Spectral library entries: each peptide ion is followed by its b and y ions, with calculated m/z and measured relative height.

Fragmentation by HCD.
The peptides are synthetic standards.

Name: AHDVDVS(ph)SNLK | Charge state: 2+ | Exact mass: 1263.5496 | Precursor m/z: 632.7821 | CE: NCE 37
147.113;25 "y1"
209.103;100 "b2"
260.197;12 "y2"
324.130;37 "b3"
374.240;8 "y3"
423.199;8 "b4"
461.272;8 "y4"
538.226;15 "b5"
//

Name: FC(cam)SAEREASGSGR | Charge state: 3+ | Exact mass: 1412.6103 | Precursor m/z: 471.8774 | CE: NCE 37
175.119;9 "y1"
232.140;2 "y2"
308.106;4 "b2"
319.172;3 "y3"
376.194;7 "y4"
410.207;13 "y8++"
463.226;13 "y5"
474.728;5 "y9++"
510.247;16 "y10++"
534.263;15 "y6"
553.763;100 "y11++"
633.778;64 "y12++"
663.306;14 "y7"
951.399;1 "b8"
//

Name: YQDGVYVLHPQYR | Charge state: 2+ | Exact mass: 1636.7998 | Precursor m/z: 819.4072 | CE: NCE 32
175.119;12 "y1"
292.129;28 "b2"
407.156;8 "b3"
456.756;5 "y7++"
464.178;7 "b4"
538.288;8 "y8++"
563.294;89 "y4"
616.333;4 "y10++"
673.846;8 "y11++"
700.353;58 "y5"
726.309;5 "b6"
813.437;46 "y6"
825.378;3 "b7"
912.505;35 "y7"
1075.568;100 "y8"
1174.637;10 "y9"
1231.658;23 "y10"
1346.685;58 "y11"
//

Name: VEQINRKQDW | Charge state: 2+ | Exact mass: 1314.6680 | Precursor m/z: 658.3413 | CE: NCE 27
205.097;6 "y1"
229.118;18 "b2"
320.124;10 "y2"
357.177;23 "b3"
434.754;3 "b7++"
448.183;7 "y3"
470.261;4 "b4"
480.257;2 "y7++"
498.783;26 "b8++"
544.286;46 "y8++"
556.296;100 "b9++"
576.278;6 "y4"
608.807;36 "y9++"
732.379;6 "y5"
740.405;8 "b6"
846.422;24 "y6"
868.500;24 "b7"
959.506;24 "y7"
996.559;10 "b8"
1087.564;24 "y8"
1111.585;3 "b9"
1216.607;2 "y9"
//

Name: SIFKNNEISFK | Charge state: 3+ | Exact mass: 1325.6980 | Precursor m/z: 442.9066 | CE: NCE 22
147.113;1 "y1"
201.123;11 "b2"
381.213;6 "y3"
417.211;1 "b7++"
490.264;5 "y8++"
494.297;7 "y4"
563.798;100 "y9++"
620.340;2 "y10++"
833.415;2 "b7"
851.426;6 "y7"
//

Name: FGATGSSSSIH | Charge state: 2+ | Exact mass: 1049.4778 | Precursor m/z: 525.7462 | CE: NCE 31
156.077;51 "y1"
205.097;100 "b2"
269.161;9 "y2"
276.134;37 "b3"
356.193;7 "y3"
377.182;9 "b4"
388.183;7 "y8++"
423.701;3 "y9++"
434.203;5 "b5"
530.257;19 "y5"
617.289;25 "y6"
674.310;71 "y7"
775.358;56 "y8"
846.395;21 "y9"
903.417;37 "y10"
//

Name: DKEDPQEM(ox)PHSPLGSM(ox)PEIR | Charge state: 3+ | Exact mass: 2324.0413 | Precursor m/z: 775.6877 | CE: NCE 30
175.119;7 "y1"
244.129;35 "b2"
288.203;23 "y2"
373.172;38 "b3"
488.199;91 "b4"
508.266;19 "y9++"
514.298;11 "y4"
551.782;5 "y10++"
612.253;19 "b10++"
620.311;8 "y11++"
655.770;34 "b11++"
661.334;4 "y5"
668.838;16 "y12++"
713.310;2 "b6"
742.355;14 "y13++"
748.366;24 "y6"
760.838;4 "b13++"
805.387;15 "y7"
806.877;7 "y14++"
842.353;9 "b7"
870.906;2 "y15++"
906.382;2 "b16++"
918.471;5 "y8"
919.432;100 "y16++"
976.946;31 "y17++"
989.388;9 "b8"
1015.524;59 "y9"
1019.430;2 "b18++"
1041.467;27 "y18++"
1102.556;21 "y10"
1223.500;2 "b10"
1336.668;8 "y12"
//

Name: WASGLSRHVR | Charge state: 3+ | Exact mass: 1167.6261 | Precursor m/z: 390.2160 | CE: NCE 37
175.119;100 "y1"
206.127;3 "y3++"
274.187;15 "y2"
284.177;4 "y4++"
327.693;10 "y5++"
384.235;4 "y6++"
411.246;30 "y3"
412.746;17 "y7++"
456.262;29 "y8++"
491.781;57 "y9++"
654.379;2 "y5"
//

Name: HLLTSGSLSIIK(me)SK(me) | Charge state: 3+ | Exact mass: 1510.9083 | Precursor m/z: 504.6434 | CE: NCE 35
161.128;8 "y1"
248.160;26 "y2"
251.150;90 "b2"
252.181;5 "y4++"
308.723;9 "y5++"
352.239;24 "y6++"
364.234;12 "b3"
390.271;35 "y3"
408.781;14 "y7++"
452.297;11 "y8++"
465.282;4 "b4"
480.808;11 "y9++"
503.355;63 "y4"
505.287;3 "b10++"
524.324;24 "y10++"
552.314;4 "b5"
574.848;37 "y11++"
609.336;22 "b6"
616.439;34 "y5"
631.390;36 "y12++"
687.932;13 "y13++"
696.367;40 "b7"
703.471;100 "y6"
816.555;20 "y7"
896.484;4 "b9"
903.587;16 "y8"
960.609;24 "y9"
1047.641;42 "y10"
1148.688;24 "y11"
//

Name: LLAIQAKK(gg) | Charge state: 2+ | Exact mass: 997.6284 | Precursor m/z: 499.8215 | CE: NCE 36
227.175;100 "b2"
261.156;36 "y1"
294.677;2 "y4++"
298.213;38 "b3"
351.219;3 "y5++"
389.251;67 "y2"
460.288;61 "y3"
588.346;35 "y4"
701.430;32 "y5"
772.468;70 "y6"
885.552;12 "y7"
//